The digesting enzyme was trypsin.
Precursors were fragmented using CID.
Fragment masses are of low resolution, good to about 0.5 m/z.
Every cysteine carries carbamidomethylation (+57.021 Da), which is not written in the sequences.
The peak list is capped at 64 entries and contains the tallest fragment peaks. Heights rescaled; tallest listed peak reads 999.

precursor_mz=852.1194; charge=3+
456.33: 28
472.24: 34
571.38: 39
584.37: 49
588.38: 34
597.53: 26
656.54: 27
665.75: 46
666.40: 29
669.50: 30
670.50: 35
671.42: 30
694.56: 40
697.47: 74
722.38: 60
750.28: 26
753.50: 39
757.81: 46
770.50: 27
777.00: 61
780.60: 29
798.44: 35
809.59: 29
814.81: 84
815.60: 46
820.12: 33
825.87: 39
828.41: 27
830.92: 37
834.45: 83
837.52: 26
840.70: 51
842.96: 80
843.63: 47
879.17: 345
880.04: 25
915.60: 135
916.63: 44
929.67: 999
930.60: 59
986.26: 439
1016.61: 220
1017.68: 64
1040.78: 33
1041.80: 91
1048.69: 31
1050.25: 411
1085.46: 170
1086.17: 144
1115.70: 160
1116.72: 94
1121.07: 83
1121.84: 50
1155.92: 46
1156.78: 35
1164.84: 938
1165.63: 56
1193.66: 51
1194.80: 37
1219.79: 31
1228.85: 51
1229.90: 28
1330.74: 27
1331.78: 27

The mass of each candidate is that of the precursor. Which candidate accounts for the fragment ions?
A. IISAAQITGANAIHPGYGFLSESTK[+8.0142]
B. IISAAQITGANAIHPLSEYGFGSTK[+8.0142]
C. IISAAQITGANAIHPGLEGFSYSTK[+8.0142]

The answer is IISAAQITGANAIHPGYGFLSESTK[+8.0142], option A.

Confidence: very high, 99%
Labelled peaks: y4+ 472.24, y11+ 1193.66, y12+ 1330.74, y13++ 722.38, y17++ 879.17, y18++ 929.67, y19++ 986.26, y20++ 1050.25, y21++ 1085.46, y22++ 1121.07, y23++ 1164.84, b5+ 456.33, b6+ 584.37, b7+ 697.47, b8+ 798.44, b9-H2O+ 837.52, y15++ or y24+++ 814.81, b21++ or y20-NH3++ 1041.80, y11+ iso1 1194.80, y12+ iso1 1331.78